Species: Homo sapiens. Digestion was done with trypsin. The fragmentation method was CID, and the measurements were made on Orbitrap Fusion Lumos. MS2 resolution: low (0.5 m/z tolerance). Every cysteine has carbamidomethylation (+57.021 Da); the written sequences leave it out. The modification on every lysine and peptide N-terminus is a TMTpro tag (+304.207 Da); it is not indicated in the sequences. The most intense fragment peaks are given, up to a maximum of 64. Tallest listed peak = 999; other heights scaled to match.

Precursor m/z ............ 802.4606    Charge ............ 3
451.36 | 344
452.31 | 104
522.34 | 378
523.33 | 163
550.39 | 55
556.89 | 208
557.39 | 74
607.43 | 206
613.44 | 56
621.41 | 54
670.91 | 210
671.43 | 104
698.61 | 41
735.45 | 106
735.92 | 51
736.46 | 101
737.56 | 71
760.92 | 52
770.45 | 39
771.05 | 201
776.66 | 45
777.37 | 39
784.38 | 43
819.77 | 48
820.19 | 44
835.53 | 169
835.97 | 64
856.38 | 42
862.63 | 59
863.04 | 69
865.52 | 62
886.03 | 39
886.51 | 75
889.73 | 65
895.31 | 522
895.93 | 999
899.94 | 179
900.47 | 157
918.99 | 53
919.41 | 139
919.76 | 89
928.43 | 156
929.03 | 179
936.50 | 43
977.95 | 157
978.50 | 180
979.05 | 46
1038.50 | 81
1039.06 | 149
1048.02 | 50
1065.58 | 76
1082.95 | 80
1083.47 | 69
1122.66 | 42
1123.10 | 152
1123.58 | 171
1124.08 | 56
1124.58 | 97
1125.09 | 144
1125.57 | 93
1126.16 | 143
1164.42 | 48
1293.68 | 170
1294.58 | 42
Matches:
1. KIFDIDEAEEGVK (confident, 99%)
Modified residues: only the fixed ones; Molecular formula: C90[13C]21H180N18[15N]6O33; Calculated monoisotopic mass: 2404.3671 Da; Share of listed intensity explained: 30%; Cleavages seen: 8 of 12; Neutral mass: 2404.360 Da; Order not shown by the fragments: K1-D4
Peak assignments:
451.36 | 344 = y(1)
452.31 | 104 = y(1) M+1
522.34 | 378 = n/a
523.33 | 163 = n/a
550.39 | 55 = y(2)
556.89 | 208 = b(4)++
557.39 | 74 = n/a
607.43 | 206 = y(3)
613.44 | 56 = b(5)++
621.41 | 54 = n/a
670.91 | 210 = b(6)++
671.43 | 104 = n/a
698.61 | 41 = n/a
735.45 | 106 = b(7)++
735.92 | 51 = n/a
736.46 | 101 = n/a
737.56 | 71 = n/a
760.92 | 52 = n/a
770.45 | 39 = n/a
771.05 | 201 = b(8)++
776.66 | 45 = n/a
777.37 | 39 = n/a
784.38 | 43 = n/a
819.77 | 48 = n/a
820.19 | 44 = n/a
835.53 | 169 = n/a
835.97 | 64 = n/a
856.38 | 42 = n/a
862.63 | 59 = n/a
863.04 | 69 = n/a
865.52 | 62 = y(5)
886.03 | 39 = n/a
886.51 | 75 = n/a
889.73 | 65 = n/a
895.31 | 522 = n/a
895.93 | 999 = n/a
899.94 | 179 = b(10)++
900.47 | 157 = n/a
918.99 | 53 = n/a
919.41 | 139 = n/a
919.76 | 89 = n/a
928.43 | 156 = b(11)++
929.03 | 179 = n/a
936.50 | 43 = y(6)
977.95 | 157 = n/a
978.50 | 180 = b(12)++
979.05 | 46 = n/a
1038.50 | 81 = n/a
1039.06 | 149 = n/a
1048.02 | 50 = n/a
1065.58 | 76 = y(7)
1082.95 | 80 = n/a
1083.47 | 69 = n/a
1122.66 | 42 = n/a
1123.10 | 152 = n/a
1123.58 | 171 = n/a
1124.08 | 56 = n/a
1124.58 | 97 = n/a
1125.09 | 144 = n/a
1125.57 | 93 = n/a
1126.16 | 143 = n/a
1164.42 | 48 = n/a
1293.68 | 170 = y(9)
1294.58 | 42 = y(9) M+1